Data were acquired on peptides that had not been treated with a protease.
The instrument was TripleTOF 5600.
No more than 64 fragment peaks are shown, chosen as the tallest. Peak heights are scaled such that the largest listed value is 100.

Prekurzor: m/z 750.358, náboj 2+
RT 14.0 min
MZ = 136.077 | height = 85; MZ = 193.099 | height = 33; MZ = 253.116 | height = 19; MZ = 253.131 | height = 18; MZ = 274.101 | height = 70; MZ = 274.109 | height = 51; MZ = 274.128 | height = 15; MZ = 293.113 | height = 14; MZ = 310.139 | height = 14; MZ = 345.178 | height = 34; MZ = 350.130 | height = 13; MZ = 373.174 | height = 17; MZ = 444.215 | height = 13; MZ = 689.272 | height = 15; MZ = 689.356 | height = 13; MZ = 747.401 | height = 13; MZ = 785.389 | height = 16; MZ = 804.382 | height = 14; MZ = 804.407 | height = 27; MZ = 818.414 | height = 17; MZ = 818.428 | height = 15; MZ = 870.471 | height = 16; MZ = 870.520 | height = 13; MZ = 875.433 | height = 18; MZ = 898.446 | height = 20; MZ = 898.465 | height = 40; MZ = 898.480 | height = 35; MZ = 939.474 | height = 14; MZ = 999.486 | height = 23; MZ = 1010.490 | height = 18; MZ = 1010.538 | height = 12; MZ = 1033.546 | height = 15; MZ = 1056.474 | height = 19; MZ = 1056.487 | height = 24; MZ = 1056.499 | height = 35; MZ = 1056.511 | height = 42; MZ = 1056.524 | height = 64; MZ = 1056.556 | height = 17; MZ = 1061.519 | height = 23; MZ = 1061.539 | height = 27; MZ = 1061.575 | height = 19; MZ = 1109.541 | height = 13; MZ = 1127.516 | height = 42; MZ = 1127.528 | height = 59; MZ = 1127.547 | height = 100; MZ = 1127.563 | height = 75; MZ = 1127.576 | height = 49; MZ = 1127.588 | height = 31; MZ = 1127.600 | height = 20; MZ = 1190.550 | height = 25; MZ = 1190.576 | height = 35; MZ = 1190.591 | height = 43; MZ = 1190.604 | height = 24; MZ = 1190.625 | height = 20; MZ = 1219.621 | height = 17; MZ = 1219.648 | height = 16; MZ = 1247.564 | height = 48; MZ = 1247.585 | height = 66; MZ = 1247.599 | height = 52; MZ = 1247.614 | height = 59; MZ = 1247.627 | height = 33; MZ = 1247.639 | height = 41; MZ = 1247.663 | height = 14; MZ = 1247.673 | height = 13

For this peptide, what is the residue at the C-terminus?
Residue: alanine (A).

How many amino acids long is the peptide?
15 residues.

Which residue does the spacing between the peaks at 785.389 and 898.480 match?
A difference of 113.091 is observed; it matches leucine or isoleucine (L/I), residue mass 113.084.

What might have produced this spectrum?
TGDVAGGRALYEGYA 99%

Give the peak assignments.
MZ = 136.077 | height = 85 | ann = Imm-Y; MZ = 193.099 | height = 33 | ann = ?; MZ = 253.116 | height = 19 | ann = y2; MZ = 253.131 | height = 18 | ann = ?; MZ = 274.101 | height = 70 | ann = b3; MZ = 274.109 | height = 51 | ann = ?; MZ = 274.128 | height = 15 | ann = ?; MZ = 293.113 | height = 14 | ann = ?; MZ = 310.139 | height = 14 | ann = y3; MZ = 345.178 | height = 34 | ann = a4; MZ = 350.130 | height = 13 | ann = ?; MZ = 373.174 | height = 17 | ann = b4; MZ = 444.215 | height = 13 | ann = b5; MZ = 689.272 | height = 15 | ann = ?; MZ = 689.356 | height = 13 | ann = ?; MZ = 747.401 | height = 13 | ann = ?; MZ = 785.389 | height = 16 | ann = b9; MZ = 804.382 | height = 14 | ann = ?; MZ = 804.407 | height = 27 | ann = ?; MZ = 818.414 | height = 17 | ann = ?; MZ = 818.428 | height = 15 | ann = ?; MZ = 870.471 | height = 16 | ann = ?; MZ = 870.520 | height = 13 | ann = ?; MZ = 875.433 | height = 18 | ann = ?; MZ = 898.446 | height = 20 | ann = ?; MZ = 898.465 | height = 40 | ann = ?; MZ = 898.480 | height = 35 | ann = b10; MZ = 939.474 | height = 14 | ann = ?; MZ = 999.486 | height = 23 | ann = y9; MZ = 1010.490 | height = 18 | ann = ?; MZ = 1010.538 | height = 12 | ann = ?; MZ = 1033.546 | height = 15 | ann = a11; MZ = 1056.474 | height = 19 | ann = ?; MZ = 1056.487 | height = 24 | ann = ?; MZ = 1056.499 | height = 35 | ann = ?; MZ = 1056.511 | height = 42 | ann = y10; MZ = 1056.524 | height = 64 | ann = ?; MZ = 1056.556 | height = 17 | ann = ?; MZ = 1061.519 | height = 23 | ann = ?; MZ = 1061.539 | height = 27 | ann = b11; MZ = 1061.575 | height = 19 | ann = ?; MZ = 1109.541 | height = 13 | ann = y11-H2O; MZ = 1127.516 | height = 42 | ann = ?; MZ = 1127.528 | height = 59 | ann = ?; MZ = 1127.547 | height = 100 | ann = y11; MZ = 1127.563 | height = 75 | ann = ?; MZ = 1127.576 | height = 49 | ann = ?; MZ = 1127.588 | height = 31 | ann = ?; MZ = 1127.600 | height = 20 | ann = ?; MZ = 1190.550 | height = 25 | ann = ?; MZ = 1190.576 | height = 35 | ann = b12; MZ = 1190.591 | height = 43 | ann = ?; MZ = 1190.604 | height = 24 | ann = ?; MZ = 1190.625 | height = 20 | ann = ?; MZ = 1219.621 | height = 17 | ann = ?; MZ = 1219.648 | height = 16 | ann = ?; MZ = 1247.564 | height = 48 | ann = ?; MZ = 1247.585 | height = 66 | ann = ?; MZ = 1247.599 | height = 52 | ann = b13; MZ = 1247.614 | height = 59 | ann = ?; MZ = 1247.627 | height = 33 | ann = ?; MZ = 1247.639 | height = 41 | ann = ?; MZ = 1247.663 | height = 14 | ann = ?; MZ = 1247.673 | height = 13 | ann = ?